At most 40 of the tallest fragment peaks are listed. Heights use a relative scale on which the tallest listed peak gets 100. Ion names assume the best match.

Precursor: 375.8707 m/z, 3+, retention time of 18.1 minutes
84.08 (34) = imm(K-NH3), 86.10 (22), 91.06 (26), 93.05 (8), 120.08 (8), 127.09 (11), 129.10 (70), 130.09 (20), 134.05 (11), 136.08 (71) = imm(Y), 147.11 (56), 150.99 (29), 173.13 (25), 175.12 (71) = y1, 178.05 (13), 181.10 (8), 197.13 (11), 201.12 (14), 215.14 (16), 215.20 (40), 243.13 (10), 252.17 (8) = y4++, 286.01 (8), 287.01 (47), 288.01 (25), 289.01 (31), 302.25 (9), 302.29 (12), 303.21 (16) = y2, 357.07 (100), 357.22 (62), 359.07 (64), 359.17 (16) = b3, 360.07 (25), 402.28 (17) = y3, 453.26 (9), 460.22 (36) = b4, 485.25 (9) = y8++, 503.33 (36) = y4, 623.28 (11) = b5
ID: RSDTYTVKR (secure)
Elemental formula: C47H80N16O16; Precursor mass error: -3.1 ppm; Cleavages seen: 7 of 8; Protein: ATP synthase gamma chain, chloroplastic (ATP, D8LBF0); Protein positions: 186-194; Observed mass: 1124.590 Da; Stretches of unproven order: S2-D3

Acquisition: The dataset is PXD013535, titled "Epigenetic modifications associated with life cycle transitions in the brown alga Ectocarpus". Organism of origin: Ectocarpus siliculosus. enzyme=trypsin. The instrument in this experiment was Q Exactive HF-X; ions were fragmented by HCD.